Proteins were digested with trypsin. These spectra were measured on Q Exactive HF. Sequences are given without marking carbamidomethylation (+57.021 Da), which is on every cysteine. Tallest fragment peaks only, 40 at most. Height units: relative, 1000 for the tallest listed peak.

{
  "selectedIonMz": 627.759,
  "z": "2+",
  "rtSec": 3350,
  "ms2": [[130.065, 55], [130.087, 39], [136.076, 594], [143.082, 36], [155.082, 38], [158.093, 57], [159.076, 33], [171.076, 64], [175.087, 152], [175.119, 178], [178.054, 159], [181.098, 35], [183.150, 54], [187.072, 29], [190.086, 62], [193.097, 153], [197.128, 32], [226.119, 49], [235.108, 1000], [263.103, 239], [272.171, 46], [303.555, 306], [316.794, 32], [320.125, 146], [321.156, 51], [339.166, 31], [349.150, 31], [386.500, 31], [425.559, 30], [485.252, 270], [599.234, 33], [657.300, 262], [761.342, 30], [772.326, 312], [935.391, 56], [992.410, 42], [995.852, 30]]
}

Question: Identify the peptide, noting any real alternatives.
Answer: DFGYDGDFYR
ID confidence: high

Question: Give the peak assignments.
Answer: y1 175.119, y3 485.252, y5 657.300, y6 772.326, y7 935.391, y8 992.410, b2 263.103, b3 320.125, y1-NH3 158.093, y2-NH3 321.156, a2 235.108, Imm-Y 136.076

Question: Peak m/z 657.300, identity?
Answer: m/z 657.300 is y5: the last 5 residues (GDFYR), charge 1+.

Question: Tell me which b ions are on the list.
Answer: b2 and b3.